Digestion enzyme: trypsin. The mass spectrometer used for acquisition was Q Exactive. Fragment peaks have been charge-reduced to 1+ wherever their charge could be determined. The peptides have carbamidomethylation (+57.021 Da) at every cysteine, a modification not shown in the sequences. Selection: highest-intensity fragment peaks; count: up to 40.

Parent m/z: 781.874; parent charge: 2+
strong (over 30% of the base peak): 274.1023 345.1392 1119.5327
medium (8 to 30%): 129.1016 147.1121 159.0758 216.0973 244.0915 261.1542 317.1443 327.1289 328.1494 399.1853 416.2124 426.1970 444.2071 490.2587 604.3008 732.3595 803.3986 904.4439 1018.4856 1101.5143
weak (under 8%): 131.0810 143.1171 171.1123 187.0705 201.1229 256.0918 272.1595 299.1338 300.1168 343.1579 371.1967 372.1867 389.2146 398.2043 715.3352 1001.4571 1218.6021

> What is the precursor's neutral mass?
Evaluating 2 × (m/z − 1.00728) gives 1561.733 Da.

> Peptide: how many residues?
A total of 15 residues.

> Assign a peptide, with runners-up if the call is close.
* TGDAVTNTAQNTQNK (very high)

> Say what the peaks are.
274.1023  b3
345.1392  b4
1119.5327  y10
159.0758  b2
416.2124  a5
803.3986  y7
1018.4856  y9
317.1443  a4
261.1542  y2
327.1289  b4-H2O
904.4439  y8
604.3008  y5
444.2071  b5
1101.5143  y10-H2O
490.2587  y4
426.1970  b5-H2O
732.3595  y6
216.0973  internal TN
244.0915  internal GDA
129.1016  y1-H2O
147.1121  y1
372.1867  y3-NH3
715.3352  y6-NH3
1001.4571  y9-NH3
256.0918  b3-H2O
187.0705  internal DA
143.1171  internal AV-CO
131.0810  a2
1218.6021  y11
343.1579  internal GDAV
201.1229  internal VT
272.1595  internal AVT
171.1123  internal AV
389.2146  y3